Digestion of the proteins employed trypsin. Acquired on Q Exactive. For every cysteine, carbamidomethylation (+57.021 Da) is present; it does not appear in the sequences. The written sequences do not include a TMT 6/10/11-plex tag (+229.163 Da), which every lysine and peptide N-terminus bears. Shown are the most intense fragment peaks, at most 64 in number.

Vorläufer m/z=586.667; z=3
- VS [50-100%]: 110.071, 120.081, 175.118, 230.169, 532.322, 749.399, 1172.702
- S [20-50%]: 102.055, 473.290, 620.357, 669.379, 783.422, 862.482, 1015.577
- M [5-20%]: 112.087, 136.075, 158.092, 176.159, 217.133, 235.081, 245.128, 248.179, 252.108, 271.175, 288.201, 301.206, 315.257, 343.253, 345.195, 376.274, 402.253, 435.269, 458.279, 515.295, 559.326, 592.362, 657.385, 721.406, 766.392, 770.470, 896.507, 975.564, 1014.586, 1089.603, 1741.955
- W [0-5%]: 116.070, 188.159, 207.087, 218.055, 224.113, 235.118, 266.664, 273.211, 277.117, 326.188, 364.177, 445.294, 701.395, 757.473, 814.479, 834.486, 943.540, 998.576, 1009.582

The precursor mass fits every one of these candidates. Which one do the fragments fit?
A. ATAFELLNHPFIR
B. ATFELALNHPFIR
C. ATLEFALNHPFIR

A fits best.

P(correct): 99%
Assignments: imm E = 102.06, imm H = 110.07, imm R-NH3 = 112.09, imm F = 120.08, y1-NH3 = 158.09, y1 = 175.12, int PF-CO = 217.13, int NH-CO = 224.11, cleaved tag = 230.17, int HP = 235.12, int PF = 245.13, int NH = 252.11, y4^2+ = 266.66, y2-NH3 = 271.18, a1 = 273.21, int FE = 277.12, y2 = 288.20, b1 = 301.21, b2 = 402.25, y3 = 435.27, a3 = 445.29, b3 = 473.29, y4-NH3 = 515.30, y4 = 532.32, a4 = 592.36, b4 = 620.36, y5 = 669.38, a5 = 721.41, b5 = 749.40, y6-NH3 = 766.39, y6 = 783.42, a6 = 834.49, b6 = 862.48, y7 = 896.51, b7 = 975.56, y8 = 1009.58, b8 = 1089.60